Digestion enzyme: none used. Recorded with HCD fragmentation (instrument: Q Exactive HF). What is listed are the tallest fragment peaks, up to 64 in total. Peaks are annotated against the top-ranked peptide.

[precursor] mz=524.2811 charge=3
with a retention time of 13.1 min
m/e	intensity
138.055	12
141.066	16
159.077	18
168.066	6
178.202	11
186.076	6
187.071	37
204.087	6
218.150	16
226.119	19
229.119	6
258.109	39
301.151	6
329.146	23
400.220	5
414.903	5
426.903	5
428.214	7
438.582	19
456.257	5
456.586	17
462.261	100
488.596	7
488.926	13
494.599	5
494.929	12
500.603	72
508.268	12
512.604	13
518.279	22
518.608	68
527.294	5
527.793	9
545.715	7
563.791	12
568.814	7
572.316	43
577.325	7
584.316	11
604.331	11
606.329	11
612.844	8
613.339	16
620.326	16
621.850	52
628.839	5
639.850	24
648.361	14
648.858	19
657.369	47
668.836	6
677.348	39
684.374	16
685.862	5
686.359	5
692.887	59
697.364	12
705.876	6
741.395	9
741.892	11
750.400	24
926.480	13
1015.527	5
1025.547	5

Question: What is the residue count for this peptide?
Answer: Length: 15 residues.

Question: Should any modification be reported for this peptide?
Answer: No, none to report.

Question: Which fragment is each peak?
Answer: 218.150: y_2 +KA, 1015.527: y_9, 508.268: y_9(2+), 572.316: y_10(2+) +K, 621.850: y_11(2+) +V, 657.369: y_12(2+) +A, 438.582: y_12(3+), 692.887: y_13(2+) +A, 462.261: y_13(3+), 750.400: y_14(2+) +D, 500.603: y_14(3+), 187.071: b_2 +AD, 258.109: b_3 +A, 329.146: b_4 +A, 428.214: b_5 +V, 741.395: b_8 +KNA, 620.326: b_12(2+), 677.348: b_13(2+) +N, 612.844: y_11-H2O(2+), 613.339: y_11-NH3(2+), 648.361: y_12-H2O(2+), 648.858: y_12-NH3(2+), 684.374: y_13-NH3(2+), 741.892: y_14-NH3(2+), 668.836: b_13-NH3(2+), 159.077: a_2, 301.151: a_4, 400.220: a_5, 518.279: prec-H2O(3+), 518.608: prec-NH3(3+)

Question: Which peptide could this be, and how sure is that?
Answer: ADAAVKNARDNLNKA
Chance of being right: 99%
Lower-ranked matches: n/a